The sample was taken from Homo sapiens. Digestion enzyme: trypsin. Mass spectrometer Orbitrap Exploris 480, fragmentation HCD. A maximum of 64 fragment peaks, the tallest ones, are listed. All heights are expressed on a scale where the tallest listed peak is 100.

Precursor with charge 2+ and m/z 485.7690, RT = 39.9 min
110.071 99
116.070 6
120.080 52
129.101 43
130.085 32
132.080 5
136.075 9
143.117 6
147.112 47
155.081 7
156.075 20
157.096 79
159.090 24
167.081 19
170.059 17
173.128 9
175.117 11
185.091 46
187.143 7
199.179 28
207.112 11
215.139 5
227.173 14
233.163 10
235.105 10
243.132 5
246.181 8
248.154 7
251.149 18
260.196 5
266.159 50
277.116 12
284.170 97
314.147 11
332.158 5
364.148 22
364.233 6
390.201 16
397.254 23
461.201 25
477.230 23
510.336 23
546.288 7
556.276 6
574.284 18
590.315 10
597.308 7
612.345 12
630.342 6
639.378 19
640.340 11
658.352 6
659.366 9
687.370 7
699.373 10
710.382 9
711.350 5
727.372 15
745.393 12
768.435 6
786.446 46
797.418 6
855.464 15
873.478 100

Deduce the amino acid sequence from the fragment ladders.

The neutral mass calculated from the precursor m/z 485.7690 and charge 2+ is 969.523 Da.

From the C-terminus, the y series, with water plus one proton (19.018) as its origin:
y1 147.112: +128.094 = K
y2 284.170: +137.058 = H
y3 397.254: +113.084 = L/I
y4 510.336: +113.082 = L/I
y5 639.378: +129.042 = E
y6 786.446: +147.068 = F
y7 873.478: +87.032 = S
From the final y ion to the whole peptide (MH+): 97.05 = P

b series, N-terminal end first, starting from the mass of a proton (1.007):
b2 185.091: +184.084 = a gap consistent with P + S
b3 332.158: +147.067 = F
b4 461.201: +129.043 = E
b5 574.284: +113.083 = L/I
b6 687.370: +113.086 = L/I
What remains between the final b ion and the whole peptide (MH+, less water)? 265.15 = a gap consistent with H + K

The peptide PSFELLHK is the match, with a theoretical mass of 969.528 Da. The steps do not tell L from I, so the letters chosen there are not shown by the ladders.

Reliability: almost certain
Annotation:
147.112	y1
284.170	y2
397.254	y3
510.336	y4
639.378	y5
786.446	y6
873.478	y7
185.091	b2
332.158	b3
461.201	b4
574.284	b5
687.370	b6
129.101	y1-H2O
130.085	y1-NH3
266.159	y2-H2O
768.435	y6-H2O
855.464	y7-H2O
167.081	b2-H2O
314.147	b3-H2O
556.276	b5-H2O
157.096	a2
546.288	a5
199.179	int(LL-CO)
207.112	int(SF-CO)
215.139	int(EL-CO)
227.173	int(LL)
235.105	int(SF)
243.132	int(EL)
251.149	int(LH)
277.116	int(FE)
364.148	int(SFE)
364.233	int(LLH)
390.201	int(FEL)
477.230	int(SFEL)
110.071	imm(H)
120.080	imm(F)